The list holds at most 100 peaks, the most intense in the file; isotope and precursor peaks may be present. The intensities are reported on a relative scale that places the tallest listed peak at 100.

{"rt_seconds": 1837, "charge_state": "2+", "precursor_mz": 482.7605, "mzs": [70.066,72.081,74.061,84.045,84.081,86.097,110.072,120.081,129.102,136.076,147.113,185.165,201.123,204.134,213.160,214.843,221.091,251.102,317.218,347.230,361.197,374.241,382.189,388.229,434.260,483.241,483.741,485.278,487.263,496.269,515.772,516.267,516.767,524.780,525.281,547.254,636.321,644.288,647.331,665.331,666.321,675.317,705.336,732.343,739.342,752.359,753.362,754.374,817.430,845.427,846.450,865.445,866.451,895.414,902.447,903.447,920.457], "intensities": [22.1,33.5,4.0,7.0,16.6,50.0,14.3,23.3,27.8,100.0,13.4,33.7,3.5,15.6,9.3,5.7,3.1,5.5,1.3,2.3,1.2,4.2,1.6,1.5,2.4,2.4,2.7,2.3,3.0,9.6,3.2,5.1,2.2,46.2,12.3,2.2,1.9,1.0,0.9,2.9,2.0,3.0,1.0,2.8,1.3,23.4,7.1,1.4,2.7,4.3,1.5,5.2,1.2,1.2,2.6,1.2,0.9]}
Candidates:
1. VLSCQSSLK - very strong, 99%
Modifications: none | Molecular formula: C40H73N11O14S | Monoisotopic mass: 963.5059 Da | Backbone bonds with an ion: 6 of 8 | From protein: Sal-like protein 4 (Sall4, Q8BX22) | Protein positions: 581-589 | Taxon: Mus musculus | Order not shown by the fragments: C4-Q5, S7-L8
Fragment assignments:
72.081: V immonium
84.045: Q-NH3 immonium
84.081: K-NH3 immonium
86.097: L/I immonium
129.102: y1-H2O
147.113: y1
185.165: a2
213.160: b2
347.230: y3
434.260: y4
665.331: y6
752.359: y7
753.362: y7 M+1
865.445: y8
866.451: y8 M+1

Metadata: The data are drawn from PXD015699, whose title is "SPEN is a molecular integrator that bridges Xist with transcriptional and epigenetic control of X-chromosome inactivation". The biological material was derived from Mus musculus. Nuclear extracts from 50 million cells, sonication and Benzonase digestion, overnight GFP-trap magnetic agarose immunoprecipitation, five washes. Enzyme: trypsin. Spectra from Q Exactive HF-X, fragmentation method HCD.